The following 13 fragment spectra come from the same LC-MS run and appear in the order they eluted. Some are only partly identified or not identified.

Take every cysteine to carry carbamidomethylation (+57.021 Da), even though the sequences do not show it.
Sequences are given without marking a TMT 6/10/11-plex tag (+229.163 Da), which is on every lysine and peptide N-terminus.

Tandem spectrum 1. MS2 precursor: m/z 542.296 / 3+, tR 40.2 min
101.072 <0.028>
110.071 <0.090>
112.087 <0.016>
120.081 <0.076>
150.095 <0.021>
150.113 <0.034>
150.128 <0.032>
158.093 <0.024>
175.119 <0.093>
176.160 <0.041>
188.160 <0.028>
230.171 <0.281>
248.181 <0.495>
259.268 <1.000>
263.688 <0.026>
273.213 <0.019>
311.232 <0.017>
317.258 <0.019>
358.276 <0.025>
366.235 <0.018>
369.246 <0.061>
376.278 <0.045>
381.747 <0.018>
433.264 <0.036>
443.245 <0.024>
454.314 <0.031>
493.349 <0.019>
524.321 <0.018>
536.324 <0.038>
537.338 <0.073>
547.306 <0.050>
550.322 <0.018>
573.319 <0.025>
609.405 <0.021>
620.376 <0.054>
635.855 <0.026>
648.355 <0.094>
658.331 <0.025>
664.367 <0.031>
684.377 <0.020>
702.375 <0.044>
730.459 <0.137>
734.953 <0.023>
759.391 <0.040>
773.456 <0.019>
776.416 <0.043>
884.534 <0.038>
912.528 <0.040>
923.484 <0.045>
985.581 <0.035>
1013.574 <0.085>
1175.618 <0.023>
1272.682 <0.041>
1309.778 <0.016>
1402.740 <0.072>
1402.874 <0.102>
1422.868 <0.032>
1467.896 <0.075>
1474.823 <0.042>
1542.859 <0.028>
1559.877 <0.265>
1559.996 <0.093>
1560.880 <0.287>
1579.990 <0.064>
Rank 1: RPAM[+15.9949]FQTMQLR isolated at M+1 [good, 90%]
PTMs: oxidation on M4
Source protein: Aspartate--tRNA(Asp/Asn) ligase (aspS, O32038)
Order taken from the database: R1-M4, M8-L10
Fragment ions: 101.072: Q immonium | 112.087: R-NH3 immonium | 120.081: F immonium | 158.093: y1-NH3 | 175.119: y1 | 230.171: tag ion | 358.276: a1 | 537.338: b3-NH3 | 547.306: y4 | 648.355: y5 | 684.377: b4-NH3 | 759.391: y6-NH3 | 776.416: y6 | 912.528: b6-CH4SO | 923.484: y7 | 1013.574: b7-CH4SO | 1272.682: b9-CH4SO

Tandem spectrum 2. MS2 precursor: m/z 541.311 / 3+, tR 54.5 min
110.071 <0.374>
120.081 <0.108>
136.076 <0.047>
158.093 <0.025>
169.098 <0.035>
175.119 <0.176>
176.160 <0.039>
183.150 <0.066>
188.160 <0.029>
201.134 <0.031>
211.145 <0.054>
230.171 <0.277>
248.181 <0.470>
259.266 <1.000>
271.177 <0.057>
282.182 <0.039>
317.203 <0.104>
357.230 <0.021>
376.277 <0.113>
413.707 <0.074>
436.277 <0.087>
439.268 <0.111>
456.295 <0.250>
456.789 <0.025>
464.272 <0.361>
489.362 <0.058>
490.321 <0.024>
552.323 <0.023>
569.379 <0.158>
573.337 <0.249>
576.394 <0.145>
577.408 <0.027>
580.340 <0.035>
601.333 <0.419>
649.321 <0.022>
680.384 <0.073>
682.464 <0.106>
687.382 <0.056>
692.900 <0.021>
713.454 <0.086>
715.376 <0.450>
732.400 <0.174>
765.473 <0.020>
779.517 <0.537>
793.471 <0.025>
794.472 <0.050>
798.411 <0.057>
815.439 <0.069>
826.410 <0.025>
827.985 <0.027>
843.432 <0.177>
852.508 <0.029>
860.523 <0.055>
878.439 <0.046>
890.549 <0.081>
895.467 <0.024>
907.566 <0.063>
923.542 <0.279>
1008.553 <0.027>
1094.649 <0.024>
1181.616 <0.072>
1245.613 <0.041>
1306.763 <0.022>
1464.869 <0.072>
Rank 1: SFHNQPILPAIR [good, 90%]
PTMs: only the fixed ones
Source protein: Glycerol uptake operon antiterminator regulatory protein (glpP, P30300)
Order taken from the database: P9-I11
Fragment ions: 110.071: H immonium | 120.081: F immonium | 158.093: y1-NH3 | 169.098: internal PA | 175.119: y1 | 183.150: internal PI-CO | 211.145: internal PI | 230.171: tag ion | 271.177: y2-NH3 | 282.182: internal LPA | 317.203: b1 | 413.707: b5-NH3++ | 436.277: a2 | 439.268: y4-NH3 | 456.295: y4 | 464.272: b2 | 569.379: y5 | 573.337: a3 | 601.333: b3 | 682.464: y6 | 687.382: a4 | 715.376: b4 | 779.517: y7 | 815.439: a5 | 826.410: b5-NH3 | 843.432: b5 | 890.549: y8-NH3

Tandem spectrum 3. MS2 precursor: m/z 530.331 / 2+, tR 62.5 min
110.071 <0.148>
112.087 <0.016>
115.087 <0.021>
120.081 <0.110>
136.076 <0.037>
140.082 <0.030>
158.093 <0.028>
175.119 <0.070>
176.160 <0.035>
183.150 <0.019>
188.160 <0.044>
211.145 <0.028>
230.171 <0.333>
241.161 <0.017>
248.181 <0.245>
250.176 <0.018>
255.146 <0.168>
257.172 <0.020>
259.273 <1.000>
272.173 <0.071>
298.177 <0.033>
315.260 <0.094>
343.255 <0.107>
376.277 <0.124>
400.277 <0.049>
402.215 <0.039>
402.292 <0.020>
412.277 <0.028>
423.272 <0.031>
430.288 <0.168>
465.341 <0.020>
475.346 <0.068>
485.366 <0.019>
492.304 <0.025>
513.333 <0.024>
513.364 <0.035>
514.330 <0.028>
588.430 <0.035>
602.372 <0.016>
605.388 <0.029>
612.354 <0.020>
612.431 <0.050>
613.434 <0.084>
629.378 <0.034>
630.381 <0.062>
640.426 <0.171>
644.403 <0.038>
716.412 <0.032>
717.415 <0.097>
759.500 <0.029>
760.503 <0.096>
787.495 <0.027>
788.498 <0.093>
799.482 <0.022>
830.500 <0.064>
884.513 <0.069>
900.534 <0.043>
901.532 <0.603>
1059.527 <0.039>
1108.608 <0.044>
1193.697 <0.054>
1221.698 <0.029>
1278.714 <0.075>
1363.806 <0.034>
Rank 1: LSPLFPR isolated at M+1 [firm, 99%]
PTMs: only the fixed ones
Source protein: Probable metallo-hydrolase YflN (yflN, O34409)
Order taken from the database: P3-L4
Fragment ions: 112.087: R-NH3 immonium | 120.081: F immonium | 158.093: y1-NH3 | 175.119: y1 | 230.171: tag ion | 255.146: y2-NH3 | 272.173: y2 | 298.177: internal SPL | 315.260: a1 | 343.255: b1 | 402.215: y3-NH3 | 402.292: a2 | 412.277: b2-H2O | 430.288: b2 | 612.354: y5-NH3 | 612.431: a4 | 613.434: a4 isotope | 629.378: y5 | 630.381: y5 isotope | 640.426: b4 | 716.412: y6 | 717.415: y6 isotope | 759.500: a5 | 760.503: a5 isotope | 787.495: b5 | 788.498: b5 isotope

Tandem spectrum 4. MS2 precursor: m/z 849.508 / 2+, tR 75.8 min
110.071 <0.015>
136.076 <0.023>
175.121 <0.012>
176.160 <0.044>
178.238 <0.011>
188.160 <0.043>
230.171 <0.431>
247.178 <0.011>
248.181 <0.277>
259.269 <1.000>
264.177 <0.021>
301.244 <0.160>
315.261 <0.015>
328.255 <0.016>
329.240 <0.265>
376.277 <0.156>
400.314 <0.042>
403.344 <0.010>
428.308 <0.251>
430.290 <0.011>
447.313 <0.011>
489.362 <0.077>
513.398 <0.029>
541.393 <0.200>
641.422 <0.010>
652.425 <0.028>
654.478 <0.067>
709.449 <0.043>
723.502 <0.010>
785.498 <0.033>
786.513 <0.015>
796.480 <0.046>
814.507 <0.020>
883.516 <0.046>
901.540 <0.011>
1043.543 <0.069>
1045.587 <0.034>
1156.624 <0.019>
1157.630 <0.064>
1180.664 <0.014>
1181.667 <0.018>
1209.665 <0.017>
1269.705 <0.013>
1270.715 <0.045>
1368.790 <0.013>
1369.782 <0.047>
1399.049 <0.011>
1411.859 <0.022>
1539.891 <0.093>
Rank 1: VVLLCSSGYLK isolated at M+1 [firm, 99%]
PTMs: only the fixed ones
Source protein: Uncharacterized hydrolase YugF (yugF, O05235)
Order taken from the database: none
Fragment ions: 136.076: Y immonium | 230.171: tag ion | 301.244: a1 | 329.240: b1 | 376.277: y1 | 400.314: a2 | 428.308: b2 | 489.362: y2 | 513.398: a3 | 541.393: b3 | 652.425: y3 | 654.478: b4 | 709.449: y4 | 786.513: a5 | 796.480: y5 | 814.507: b5 | 883.516: y6 | 901.540: b6 | 1043.543: y7 | 1045.587: b8 | 1156.624: y8 | 1157.630: y8 isotope | 1269.705: y9 | 1270.715: y9 isotope | 1368.790: y10 | 1369.782: y10 isotope

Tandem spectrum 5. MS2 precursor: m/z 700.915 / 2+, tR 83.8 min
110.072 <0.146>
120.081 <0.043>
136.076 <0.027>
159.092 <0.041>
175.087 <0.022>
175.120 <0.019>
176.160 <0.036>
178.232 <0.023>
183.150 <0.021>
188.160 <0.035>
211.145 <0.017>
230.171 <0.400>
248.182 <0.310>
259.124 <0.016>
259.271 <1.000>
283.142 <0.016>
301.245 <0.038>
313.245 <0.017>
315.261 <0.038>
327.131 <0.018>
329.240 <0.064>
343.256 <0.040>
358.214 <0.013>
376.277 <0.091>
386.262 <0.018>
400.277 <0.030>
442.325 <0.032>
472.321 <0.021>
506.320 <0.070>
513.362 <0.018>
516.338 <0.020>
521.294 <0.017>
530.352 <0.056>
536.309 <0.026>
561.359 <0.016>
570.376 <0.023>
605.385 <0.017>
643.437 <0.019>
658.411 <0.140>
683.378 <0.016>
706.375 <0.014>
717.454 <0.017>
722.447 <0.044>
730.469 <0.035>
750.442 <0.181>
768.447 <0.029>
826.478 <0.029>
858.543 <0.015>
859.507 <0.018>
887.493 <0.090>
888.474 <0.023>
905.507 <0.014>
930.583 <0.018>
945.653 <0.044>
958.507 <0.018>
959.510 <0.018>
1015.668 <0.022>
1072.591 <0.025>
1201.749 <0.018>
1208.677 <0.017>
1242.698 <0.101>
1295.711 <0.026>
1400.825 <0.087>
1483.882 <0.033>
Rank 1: VLAGFFCK isolated at M+1 [good, 90%]
PTMs: only the fixed ones
Source protein: Uncharacterized protein YqjN (yqjN, P54551)
Order taken from the database: G4-F5
Fragment ions: 120.081: F immonium | 230.171: tag ion | 301.245: a1 | 329.240: b1 | 376.277: y1 | 442.325: b2 | 513.362: b3 | 536.309: y2 | 683.378: y3 | 717.454: b5 | 958.507: y6 | 959.510: y6 isotope

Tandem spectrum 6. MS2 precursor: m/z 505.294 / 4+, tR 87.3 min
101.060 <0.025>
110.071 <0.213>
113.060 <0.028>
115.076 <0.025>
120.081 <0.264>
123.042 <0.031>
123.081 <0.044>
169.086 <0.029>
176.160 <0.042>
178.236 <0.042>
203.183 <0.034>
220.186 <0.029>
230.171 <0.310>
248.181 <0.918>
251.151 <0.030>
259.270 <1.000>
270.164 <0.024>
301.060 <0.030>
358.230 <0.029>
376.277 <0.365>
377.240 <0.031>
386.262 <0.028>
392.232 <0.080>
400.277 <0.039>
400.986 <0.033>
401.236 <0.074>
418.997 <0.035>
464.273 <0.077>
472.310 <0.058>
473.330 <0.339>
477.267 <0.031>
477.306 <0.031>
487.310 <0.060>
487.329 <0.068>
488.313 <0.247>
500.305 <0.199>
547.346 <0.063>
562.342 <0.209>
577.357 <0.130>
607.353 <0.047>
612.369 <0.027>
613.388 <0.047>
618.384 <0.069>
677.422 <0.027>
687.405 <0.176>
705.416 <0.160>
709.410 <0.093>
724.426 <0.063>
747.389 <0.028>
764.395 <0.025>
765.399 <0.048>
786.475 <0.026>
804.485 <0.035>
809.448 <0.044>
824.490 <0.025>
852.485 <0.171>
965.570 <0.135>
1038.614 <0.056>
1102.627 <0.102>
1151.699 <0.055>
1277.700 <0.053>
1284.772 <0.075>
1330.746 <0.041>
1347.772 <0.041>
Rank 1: FSLFQIHLN[+0.9840]QSPK [fair, 80%]; FSLFQIHLNQ[+0.9840]SPK [speculative, 5%]; none of these [speculative, 15%]
Source protein: RNA 2',3'-cyclic phosphodiesterase (ytlP, O34570)
Fragment ions for the leading candidate: 110.071: H immonium | 120.081: F immonium | 230.171: tag ion | 376.277: y1 | 377.240: b1 | 464.273: b2 | 473.330: y2 | 577.357: b3 | 724.426: b4 | 824.490: a5 | 852.485: b5 | 965.570: b6 | 1102.627: b7 | 1277.700: y9-NH3 | 1330.746: b9

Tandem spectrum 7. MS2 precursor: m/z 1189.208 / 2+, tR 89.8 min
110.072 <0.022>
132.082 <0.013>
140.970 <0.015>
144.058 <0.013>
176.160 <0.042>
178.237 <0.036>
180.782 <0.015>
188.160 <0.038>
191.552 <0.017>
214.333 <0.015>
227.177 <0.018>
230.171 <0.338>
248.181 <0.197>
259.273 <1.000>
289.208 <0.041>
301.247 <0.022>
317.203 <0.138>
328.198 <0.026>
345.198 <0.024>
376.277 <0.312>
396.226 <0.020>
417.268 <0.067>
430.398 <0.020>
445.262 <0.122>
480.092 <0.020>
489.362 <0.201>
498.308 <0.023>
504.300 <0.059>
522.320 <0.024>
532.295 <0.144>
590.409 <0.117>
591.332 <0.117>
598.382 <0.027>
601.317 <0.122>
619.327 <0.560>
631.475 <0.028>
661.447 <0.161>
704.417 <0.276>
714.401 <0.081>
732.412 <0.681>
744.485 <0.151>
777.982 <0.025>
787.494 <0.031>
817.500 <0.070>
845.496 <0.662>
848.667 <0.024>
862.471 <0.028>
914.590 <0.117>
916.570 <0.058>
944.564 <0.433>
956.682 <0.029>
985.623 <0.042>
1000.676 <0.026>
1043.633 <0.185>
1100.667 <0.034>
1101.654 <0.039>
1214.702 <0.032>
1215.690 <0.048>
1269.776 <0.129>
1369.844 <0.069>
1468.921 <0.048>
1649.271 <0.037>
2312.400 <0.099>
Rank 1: SQSSIIVVGGGLAGLM[+15.9949]ATIK isolated at M+1 [firm, 99%]
PTMs: oxidation on M16
Source protein: Succinate dehydrogenase flavoprotein subunit (sdhA, P08065)
Order taken from the database: L12-M16
Fragment ions: 227.177: internal II | 230.171: tag ion | 289.208: a1 | 317.203: b1 | 376.277: y1 | 417.268: a2 | 445.262: b2 | 489.362: y2 | 504.300: a3 | 532.295: b3 | 590.409: y3 | 591.332: a4 | 601.317: b4-H2O | 619.327: b4 | 661.447: y4 | 704.417: a5 | 714.401: b5-H2O | 732.412: b5 | 744.485: y5-CH4SO | 817.500: a6 | 845.496: b6 | 914.590: y7-CH4SO | 916.570: a7 | 944.564: b7 | 985.623: y8-CH4SO | 1043.633: b8 | 1214.702: b11 | 1269.776: y12-CH4SO

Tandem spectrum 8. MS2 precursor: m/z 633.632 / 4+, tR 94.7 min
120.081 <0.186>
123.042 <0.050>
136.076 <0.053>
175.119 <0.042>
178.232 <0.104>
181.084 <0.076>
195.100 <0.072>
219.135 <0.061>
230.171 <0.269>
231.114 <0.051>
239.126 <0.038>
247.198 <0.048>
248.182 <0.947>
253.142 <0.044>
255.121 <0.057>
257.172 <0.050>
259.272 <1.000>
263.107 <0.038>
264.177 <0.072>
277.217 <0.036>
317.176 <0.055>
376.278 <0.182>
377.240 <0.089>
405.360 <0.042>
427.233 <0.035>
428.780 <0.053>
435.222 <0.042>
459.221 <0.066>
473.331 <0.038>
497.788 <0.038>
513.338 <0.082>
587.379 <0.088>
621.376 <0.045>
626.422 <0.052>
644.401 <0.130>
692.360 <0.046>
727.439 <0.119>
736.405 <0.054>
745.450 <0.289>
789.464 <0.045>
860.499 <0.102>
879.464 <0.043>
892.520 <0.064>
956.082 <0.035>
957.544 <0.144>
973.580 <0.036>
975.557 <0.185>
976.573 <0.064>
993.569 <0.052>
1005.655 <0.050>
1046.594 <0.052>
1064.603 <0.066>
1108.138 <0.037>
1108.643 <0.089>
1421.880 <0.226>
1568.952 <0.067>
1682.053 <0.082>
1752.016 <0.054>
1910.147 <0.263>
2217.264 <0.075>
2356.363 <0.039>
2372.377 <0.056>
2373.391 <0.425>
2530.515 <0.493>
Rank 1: KTFNKDFLIDLIGYR isolated at M+1 [fair, 65%]; none of these [speculative, 35%]
Fragment ions: 120.081: F immonium | 136.076: Y immonium | 175.119: y1 | 230.171: tag ion | 621.376: y5 | 736.405: y6 | 1421.880: b6 | 1568.952: b7 | 1682.053: b8 | 1910.147: b10 | 2530.515: precursor

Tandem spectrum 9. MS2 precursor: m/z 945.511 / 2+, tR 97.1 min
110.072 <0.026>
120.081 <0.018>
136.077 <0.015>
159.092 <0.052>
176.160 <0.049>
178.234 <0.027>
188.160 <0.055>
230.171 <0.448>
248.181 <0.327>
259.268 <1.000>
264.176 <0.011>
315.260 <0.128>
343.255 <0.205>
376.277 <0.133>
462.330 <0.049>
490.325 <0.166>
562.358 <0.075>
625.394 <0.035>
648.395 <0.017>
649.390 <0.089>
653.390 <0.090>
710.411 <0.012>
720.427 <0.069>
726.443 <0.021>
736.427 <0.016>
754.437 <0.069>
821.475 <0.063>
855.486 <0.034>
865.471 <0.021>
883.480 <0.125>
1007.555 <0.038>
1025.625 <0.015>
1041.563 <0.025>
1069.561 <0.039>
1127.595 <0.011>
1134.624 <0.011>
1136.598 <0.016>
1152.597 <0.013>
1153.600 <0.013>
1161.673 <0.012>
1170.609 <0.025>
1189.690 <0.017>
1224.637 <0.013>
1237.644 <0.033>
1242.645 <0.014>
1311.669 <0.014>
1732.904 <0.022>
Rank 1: LFYTEWTASWK [firm, 99%]
PTMs: only the fixed ones
Source protein: Uncharacterized FAD-linked oxidoreductase YvdP (yvdP, O06997)
Order taken from the database: none
Fragment ions: 120.081: F immonium | 136.077: Y immonium | 159.092: W immonium | 230.171: tag ion | 315.260: a1 | 343.255: b1 | 376.277: y1 | 462.330: a2 | 490.325: b2 | 562.358: y2 | 625.394: a3 | 649.390: y3 | 653.390: b3 | 720.427: y4 | 726.443: a4 | 736.427: b4-H2O | 754.437: b4 | 821.475: y5 | 855.486: a5 | 865.471: b5-H2O | 883.480: b5 | 1007.555: y6 | 1041.563: a6 | 1069.561: b6 | 1136.598: y7 | 1152.597: b7-H2O | 1153.600: b7-H2O isotope | 1170.609: b7 | 1237.644: y8

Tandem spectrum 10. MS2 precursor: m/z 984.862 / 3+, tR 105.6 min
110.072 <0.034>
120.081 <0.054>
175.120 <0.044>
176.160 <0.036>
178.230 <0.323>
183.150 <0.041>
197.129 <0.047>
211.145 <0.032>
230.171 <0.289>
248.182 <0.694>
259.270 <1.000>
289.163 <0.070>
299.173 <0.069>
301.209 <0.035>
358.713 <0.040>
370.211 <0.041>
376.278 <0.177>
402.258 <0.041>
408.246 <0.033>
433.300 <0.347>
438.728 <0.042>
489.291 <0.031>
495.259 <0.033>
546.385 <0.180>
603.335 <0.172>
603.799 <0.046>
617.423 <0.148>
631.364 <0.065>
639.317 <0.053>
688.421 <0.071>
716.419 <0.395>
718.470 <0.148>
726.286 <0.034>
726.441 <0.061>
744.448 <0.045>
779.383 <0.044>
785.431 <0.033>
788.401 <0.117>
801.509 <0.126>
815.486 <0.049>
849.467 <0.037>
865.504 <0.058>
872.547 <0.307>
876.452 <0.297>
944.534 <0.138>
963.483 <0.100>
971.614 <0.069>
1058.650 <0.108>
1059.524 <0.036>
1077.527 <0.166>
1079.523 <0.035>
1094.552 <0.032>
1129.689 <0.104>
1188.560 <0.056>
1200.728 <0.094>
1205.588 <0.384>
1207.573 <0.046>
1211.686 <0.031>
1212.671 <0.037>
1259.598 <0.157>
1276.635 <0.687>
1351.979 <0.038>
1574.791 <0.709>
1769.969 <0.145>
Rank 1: ATSNICSNQALNALAASVAM[+15.9949]TALGK isolated at M+1 [firm, 98%]
PTMs: oxidation on M20
Source protein: Probable glycine dehydrogenase (decarboxylating) subunit 1 (gcvPA, P54376)
Order taken from the database: L11-A13, L14-A19
Fragment ions: 230.171: tag ion | 299.173: internal ALN | 301.209: b1 | 370.211: internal ALNA | 376.278: y1 | 402.258: b2 | 433.300: y2 | 489.291: b3 | 546.385: y3 | 603.335: b4 | 617.423: y4 | 688.421: a5 | 716.419: b5 | 718.470: y5 | 801.509: y6-CH4SO | 865.504: y6 | 872.547: y7-CH4SO | 876.452: b6 | 963.483: b7 | 971.614: y8-CH4SO | 1058.650: y9-CH4SO | 1059.524: b8-H2O | 1077.527: b8 | 1129.689: y10-CH4SO | 1188.560: b9-NH3 | 1200.728: y11-CH4SO | 1205.588: b9 | 1259.598: b10-NH3 | 1276.635: b10 | 1574.791: b13

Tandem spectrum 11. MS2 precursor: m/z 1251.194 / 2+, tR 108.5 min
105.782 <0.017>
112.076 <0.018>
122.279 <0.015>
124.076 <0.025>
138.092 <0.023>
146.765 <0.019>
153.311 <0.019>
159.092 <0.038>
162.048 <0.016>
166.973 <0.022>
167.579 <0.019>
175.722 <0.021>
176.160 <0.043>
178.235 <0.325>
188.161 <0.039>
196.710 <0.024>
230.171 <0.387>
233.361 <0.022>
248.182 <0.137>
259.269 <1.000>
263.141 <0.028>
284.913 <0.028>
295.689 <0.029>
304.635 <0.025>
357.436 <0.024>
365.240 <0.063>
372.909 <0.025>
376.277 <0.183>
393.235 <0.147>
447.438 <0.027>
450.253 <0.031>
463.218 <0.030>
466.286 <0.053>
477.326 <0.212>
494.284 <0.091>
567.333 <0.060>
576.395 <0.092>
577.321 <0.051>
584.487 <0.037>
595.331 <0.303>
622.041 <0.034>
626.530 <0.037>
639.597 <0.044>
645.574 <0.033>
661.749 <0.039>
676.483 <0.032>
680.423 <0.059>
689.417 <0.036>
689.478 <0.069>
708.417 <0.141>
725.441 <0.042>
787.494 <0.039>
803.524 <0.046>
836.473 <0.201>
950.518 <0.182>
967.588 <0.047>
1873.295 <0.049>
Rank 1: YTTIQNWANNVYNLVTK isolated at M+1 [good, 85%]; none of these [speculative, 15%]
PTMs: only the fixed ones
Source protein: Iron-sulfur cluster assembly protein SufB (sufB, O32162)
Order taken from the database: W7-Y12
Fragment ions: 159.092: W immonium | 230.171: tag ion | 365.240: a1 | 376.277: y1 | 393.235: b1 | 466.286: a2 | 477.326: y2 | 494.284: b2 | 567.333: a3 | 576.395: y3 | 577.321: b3-H2O | 595.331: b3 | 680.423: a4 | 689.478: y4 | 708.417: b4 | 803.524: y5 | 836.473: b5 | 950.518: b6

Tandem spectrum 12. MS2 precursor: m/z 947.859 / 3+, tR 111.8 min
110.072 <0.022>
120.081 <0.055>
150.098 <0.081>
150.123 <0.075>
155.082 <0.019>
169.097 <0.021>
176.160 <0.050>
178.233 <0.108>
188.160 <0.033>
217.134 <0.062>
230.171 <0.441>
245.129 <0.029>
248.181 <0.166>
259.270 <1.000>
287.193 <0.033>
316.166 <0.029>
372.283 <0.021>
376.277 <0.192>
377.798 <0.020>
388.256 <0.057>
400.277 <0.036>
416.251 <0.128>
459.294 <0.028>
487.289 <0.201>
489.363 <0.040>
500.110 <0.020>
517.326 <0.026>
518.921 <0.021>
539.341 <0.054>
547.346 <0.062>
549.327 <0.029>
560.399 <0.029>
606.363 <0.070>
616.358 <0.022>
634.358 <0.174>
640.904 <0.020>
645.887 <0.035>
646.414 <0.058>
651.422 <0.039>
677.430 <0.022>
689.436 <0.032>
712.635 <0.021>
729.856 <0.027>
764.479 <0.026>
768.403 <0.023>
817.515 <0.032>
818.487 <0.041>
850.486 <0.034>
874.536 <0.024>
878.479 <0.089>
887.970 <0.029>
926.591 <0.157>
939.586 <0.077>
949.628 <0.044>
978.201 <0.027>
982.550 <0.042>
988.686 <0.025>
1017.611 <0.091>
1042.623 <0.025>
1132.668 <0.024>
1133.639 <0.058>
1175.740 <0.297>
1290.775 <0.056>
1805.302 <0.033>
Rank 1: WAFPFPAFATWN[+0.9840]KEEAIK [good, 90%]
PTMs: deamidation on N12
Source protein: Uncharacterized protein YobT (yobT, O34910)
Order taken from the database: P4-F5, P6-W11
Fragment ions: 120.081: F immonium | 230.171: tag ion | 316.166: internal AFP | 376.277: y1 | 388.256: a1 | 416.251: b1 | 459.294: a2 | 487.289: b2 | 489.363: y2 | 560.399: y3 | 606.363: a3 | 634.358: b3 | 645.887: y7++ | 689.436: y4 | 818.487: y5 | 850.486: a5 | 878.479: b5 | 982.550: y13++ | 1175.740: y6 | 1290.775: y7

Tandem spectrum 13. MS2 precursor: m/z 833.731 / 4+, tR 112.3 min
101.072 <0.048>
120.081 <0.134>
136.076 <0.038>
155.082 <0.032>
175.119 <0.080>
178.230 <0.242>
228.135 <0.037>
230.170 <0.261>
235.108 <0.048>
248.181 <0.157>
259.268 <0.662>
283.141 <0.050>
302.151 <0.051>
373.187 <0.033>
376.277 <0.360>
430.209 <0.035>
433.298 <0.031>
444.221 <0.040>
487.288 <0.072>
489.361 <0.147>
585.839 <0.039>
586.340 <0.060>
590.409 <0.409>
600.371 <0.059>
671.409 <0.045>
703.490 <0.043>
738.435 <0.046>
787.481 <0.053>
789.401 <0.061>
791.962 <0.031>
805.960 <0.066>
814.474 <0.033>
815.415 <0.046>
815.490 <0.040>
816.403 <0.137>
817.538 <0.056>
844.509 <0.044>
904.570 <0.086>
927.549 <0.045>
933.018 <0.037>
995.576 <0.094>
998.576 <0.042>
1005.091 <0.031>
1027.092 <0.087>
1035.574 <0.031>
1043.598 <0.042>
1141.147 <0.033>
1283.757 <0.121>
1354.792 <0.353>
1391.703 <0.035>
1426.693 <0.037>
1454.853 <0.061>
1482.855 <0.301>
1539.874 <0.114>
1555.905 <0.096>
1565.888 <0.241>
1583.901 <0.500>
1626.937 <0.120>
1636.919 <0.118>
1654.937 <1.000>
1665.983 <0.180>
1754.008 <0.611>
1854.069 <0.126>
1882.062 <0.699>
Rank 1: STLSGIRPEIAQTAVQLGIDFSNITIK isolated at M+1 [good, 85%]; STLSGIRPEIAQTAVQ[+0.9840]LGIDFSNITIK [speculative, 15%]
PTMs: only the fixed ones
Source protein: RsbT co-antagonist protein RsbRB (rsbRB, O34860)
Order taken from the database: S1-E9, L17-F21
Fragment ions for the leading candidate: 101.072: Q immonium | 120.081: F immonium | 228.135: internal VQ | 230.170: tag ion | 235.108: internal FS | 376.277: y1 | 489.361: y2 | 585.839: b9++ | 586.340: b9++ isotope | 590.409: y3 | 703.490: y4 | 817.538: y5 | 904.570: y6 | 927.549: b7-NH3 | 933.018: b16-NH3++ | 1283.757: b10 | 1354.792: b11 | 1454.853: a12 | 1482.855: b12 | 1555.905: a13 | 1565.888: b13-H2O | 1583.901: b13 | 1626.937: a14 | 1636.919: b14-H2O | 1654.937: b14 | 1754.008: b15 | 1854.069: a16 | 1882.062: b16

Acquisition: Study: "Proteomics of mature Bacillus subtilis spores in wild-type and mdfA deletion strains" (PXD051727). This one is from Bacillus subtilis PY79. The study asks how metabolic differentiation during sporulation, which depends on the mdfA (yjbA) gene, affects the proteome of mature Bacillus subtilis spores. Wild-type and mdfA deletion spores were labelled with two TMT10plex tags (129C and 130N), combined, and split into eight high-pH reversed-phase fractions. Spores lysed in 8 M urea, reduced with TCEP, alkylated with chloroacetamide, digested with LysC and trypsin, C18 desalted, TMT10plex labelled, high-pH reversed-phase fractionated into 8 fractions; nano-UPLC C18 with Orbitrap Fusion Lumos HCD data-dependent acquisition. The sample: strain: PY79; material: mature spores; extract: high pH reversed-phase peptide fraction; fraction: 8. Protein cleavage by trypsin.